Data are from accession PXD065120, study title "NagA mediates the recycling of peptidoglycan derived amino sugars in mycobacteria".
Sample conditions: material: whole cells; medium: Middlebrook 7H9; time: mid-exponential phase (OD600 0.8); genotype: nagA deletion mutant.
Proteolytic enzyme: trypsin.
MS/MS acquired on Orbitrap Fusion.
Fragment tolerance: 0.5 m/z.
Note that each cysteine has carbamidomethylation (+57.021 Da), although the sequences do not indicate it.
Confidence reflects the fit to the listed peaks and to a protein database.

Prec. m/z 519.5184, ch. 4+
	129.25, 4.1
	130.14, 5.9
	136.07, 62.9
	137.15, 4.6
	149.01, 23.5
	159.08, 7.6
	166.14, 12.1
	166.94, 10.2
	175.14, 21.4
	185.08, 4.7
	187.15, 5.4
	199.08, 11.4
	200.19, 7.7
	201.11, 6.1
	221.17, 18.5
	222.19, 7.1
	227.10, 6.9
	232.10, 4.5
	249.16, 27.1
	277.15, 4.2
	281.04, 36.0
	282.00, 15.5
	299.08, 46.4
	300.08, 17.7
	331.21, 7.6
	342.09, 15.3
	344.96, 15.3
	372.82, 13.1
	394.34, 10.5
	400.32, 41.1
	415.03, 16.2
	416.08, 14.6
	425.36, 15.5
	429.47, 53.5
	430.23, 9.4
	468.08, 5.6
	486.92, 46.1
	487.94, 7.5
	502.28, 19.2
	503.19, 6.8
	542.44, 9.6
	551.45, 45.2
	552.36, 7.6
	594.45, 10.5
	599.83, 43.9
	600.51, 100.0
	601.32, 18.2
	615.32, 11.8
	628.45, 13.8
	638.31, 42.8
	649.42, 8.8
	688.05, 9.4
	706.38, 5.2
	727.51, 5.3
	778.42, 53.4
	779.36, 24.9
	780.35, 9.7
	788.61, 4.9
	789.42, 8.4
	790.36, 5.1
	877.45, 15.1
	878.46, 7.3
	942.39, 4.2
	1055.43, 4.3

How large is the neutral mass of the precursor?
M = (m/z − 1.00728) × 4 = 2074.044 Da.

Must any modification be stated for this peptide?
No, there is none to report.

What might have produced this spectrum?
1) YLTREDVPEDIVANERR	99%

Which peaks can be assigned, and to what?
136.07 Imm-Y | 166.14 y_2 2+ | 175.14 y_1 | 249.16 a_2 | 277.15 b_2 | 331.21 y_2 | 372.82 y_6 2+ | 400.32 y_10 3+ | 429.47 y_7 2+ | 486.92 y_8 2+ | 542.44 y_9-H2O 2+ | 551.45 y_9 2+ | 599.83 y_10 2+ | 638.31 y_16 3+ | 649.42 y_11 2+ | 727.51 y_6-NH3 | 778.42 b_6 | 779.36 b_6 isotope | 877.45 b_7 | 878.46 b_7 isotope